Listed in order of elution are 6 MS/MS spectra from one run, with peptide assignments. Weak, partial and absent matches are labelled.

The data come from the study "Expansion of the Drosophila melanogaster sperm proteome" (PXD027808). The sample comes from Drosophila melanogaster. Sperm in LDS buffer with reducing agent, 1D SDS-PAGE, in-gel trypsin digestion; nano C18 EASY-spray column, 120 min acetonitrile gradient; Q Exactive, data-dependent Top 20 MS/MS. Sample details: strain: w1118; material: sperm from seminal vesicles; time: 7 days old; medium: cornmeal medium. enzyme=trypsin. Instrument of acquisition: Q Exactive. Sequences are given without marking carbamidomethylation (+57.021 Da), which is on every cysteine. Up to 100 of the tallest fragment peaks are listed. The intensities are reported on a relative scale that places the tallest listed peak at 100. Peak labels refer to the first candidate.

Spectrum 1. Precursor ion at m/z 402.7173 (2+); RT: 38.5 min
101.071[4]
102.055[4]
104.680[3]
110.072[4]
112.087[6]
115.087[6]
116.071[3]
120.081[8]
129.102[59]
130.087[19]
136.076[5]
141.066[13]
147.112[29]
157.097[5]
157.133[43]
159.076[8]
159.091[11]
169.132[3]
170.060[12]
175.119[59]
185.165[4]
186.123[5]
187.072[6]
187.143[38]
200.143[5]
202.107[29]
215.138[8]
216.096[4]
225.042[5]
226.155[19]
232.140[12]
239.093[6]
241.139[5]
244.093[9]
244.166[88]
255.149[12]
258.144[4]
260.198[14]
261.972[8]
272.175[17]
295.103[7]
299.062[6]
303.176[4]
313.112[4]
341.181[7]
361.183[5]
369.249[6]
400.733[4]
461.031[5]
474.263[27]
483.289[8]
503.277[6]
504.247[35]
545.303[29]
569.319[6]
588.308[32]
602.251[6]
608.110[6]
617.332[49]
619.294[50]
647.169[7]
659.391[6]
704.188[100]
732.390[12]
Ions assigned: nothing assigned
Matches: unassigned

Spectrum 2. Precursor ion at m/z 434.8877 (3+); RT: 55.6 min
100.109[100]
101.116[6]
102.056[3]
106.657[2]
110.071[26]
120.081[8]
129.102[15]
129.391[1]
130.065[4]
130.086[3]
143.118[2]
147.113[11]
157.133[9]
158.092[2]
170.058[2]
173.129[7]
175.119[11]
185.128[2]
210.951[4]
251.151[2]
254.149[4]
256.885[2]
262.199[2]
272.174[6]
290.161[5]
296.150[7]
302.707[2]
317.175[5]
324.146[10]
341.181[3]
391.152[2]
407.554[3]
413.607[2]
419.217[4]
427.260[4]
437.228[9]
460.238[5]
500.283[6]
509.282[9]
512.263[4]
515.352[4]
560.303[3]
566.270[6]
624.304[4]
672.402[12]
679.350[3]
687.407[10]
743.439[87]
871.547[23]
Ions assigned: 102.056 is E immonium; 110.071 is H immonium; 129.102 is y1-H2O; 130.086 is y1-NH3; 147.113 is y1; 296.150 is a2; 324.146 is b2; 419.217 is b3-H2O; 437.228 is b3; 460.238 is y4-NH3; 560.303 is y5-CH4SO; 566.270 is b4; 624.304 is y5; 679.350 is b5
Matches:
#1 HWIELM(+15.99)QTTK, 99%
Elemental formula: C58H91N15O17S; Matched intensity: 24%

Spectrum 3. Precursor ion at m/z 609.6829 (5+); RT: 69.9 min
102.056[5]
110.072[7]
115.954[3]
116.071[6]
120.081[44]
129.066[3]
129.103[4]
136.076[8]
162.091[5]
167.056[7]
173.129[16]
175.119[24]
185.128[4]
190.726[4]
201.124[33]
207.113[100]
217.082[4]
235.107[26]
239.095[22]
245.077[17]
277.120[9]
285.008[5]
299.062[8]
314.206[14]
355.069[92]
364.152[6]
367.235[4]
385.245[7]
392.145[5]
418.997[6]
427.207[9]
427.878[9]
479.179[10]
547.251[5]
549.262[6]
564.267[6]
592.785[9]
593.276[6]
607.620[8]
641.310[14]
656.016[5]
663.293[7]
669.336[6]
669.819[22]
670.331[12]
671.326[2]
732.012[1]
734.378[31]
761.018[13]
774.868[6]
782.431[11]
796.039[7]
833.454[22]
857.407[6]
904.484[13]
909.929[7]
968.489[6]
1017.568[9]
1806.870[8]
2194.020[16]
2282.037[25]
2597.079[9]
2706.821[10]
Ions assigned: 102.056 is E immonium; 110.072 is H immonium; 120.081 is F immonium; 175.119 is y1; 185.128 is LA internal; 207.113 is a2; 217.082 is SE internal; 235.107 is b2; 245.077 is ED internal; 277.120 is FE internal; 364.152 is b3; 392.145 is FED internal; 427.207 is y3; 427.878 is y11^3; 479.179 is b4; 549.262 is y9^2; 592.785 is y10^2; 641.310 is y11^2; 663.293 is b6; 669.336 is y5; 669.819 is y12^2; 732.012 is y19^3; 761.018 is y20^3; 774.868 is y14-H2O^2; 782.431 is y6; 909.929 is y16^2; 968.489 is y8; 2194.020 is y19
Matches:
#1 SFEDLATSFEVHDEVGPSEADINKHDR, 99%
Elemental formula: C130H194N36O49; Matched intensity: 48%
Another precursor seems to contribute: SILAVGYEIPR, 2+, precursor 609.35. Ions: 201.124 is b2; 314.206 is b3; 385.245 is b4; 734.378 is y6; 833.454 is y7; 904.484 is y8; 1017.568 is y9

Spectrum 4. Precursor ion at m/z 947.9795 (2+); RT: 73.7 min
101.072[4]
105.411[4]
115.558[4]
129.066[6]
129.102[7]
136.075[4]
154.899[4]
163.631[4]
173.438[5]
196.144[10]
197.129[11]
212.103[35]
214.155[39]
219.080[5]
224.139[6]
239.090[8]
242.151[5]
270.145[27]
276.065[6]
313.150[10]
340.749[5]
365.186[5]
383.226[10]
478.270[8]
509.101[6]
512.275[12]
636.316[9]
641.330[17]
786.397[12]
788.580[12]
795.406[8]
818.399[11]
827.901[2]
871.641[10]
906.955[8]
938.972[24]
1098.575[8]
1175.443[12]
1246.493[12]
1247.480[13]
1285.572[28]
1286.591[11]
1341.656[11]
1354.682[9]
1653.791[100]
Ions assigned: 101.072 is a1; 129.102 is y1-H2O; 136.075 is Y immonium; 212.103 is PN internal; 214.155 is a2; 219.080 is AM(+15.99) internal; 224.139 is b2-H2O; 242.151 is b2; 313.150 is PNT internal; 365.186 is y3; 478.270 is y4; 641.330 is y5; 818.399 is y14-H2O^2; 938.972 is precursor-H2O^2; 1341.656 is y11; 1653.791 is y14
Matches:
#1 QLPNTTEEEIVYLAM(+15.99)K, 90%
Elemental formula: C83H135N19O29S; Matched intensity: 51%

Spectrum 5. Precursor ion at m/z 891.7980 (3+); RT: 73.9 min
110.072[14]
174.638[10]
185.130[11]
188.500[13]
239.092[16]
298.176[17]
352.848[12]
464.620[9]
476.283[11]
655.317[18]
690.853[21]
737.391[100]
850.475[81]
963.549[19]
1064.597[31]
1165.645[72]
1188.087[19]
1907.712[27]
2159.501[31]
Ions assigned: 110.072 is H immonium; 185.130 is b2; 476.283 is y4; 655.317 is b11^2; 690.853 is b12^2; 737.391 is y6; 850.475 is y7; 963.549 is y8; 1064.597 is y9; 1165.645 is y10
Matches:
#1 LANPHYKPEMQAQTTLINFTVTR, 90%
Elemental formula: C119H189N33O35S; Matched intensity: 71%

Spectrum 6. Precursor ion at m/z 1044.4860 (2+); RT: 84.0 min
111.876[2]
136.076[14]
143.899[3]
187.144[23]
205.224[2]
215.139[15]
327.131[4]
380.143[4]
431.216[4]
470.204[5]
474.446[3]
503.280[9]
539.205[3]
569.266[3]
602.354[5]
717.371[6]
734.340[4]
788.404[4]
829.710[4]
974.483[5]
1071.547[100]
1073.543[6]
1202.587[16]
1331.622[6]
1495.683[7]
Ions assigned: 136.076 is Y immonium; 187.144 is a2; 215.139 is b2; 327.131 is YY internal; 380.143 is TDY internal; 431.216 is b4; 470.204 is PWAD internal; 503.280 is y4; 569.266 is PWADV internal; 602.354 is y5; 717.371 is y6; 788.404 is y7; 974.483 is y8; 1071.547 is y9; 1202.587 is y10; 1331.622 is y11
Matches:
#1 TITDYYEMPWADVNIEK, 99%
Elemental formula: C95H138N20O31S; Matched intensity: 86%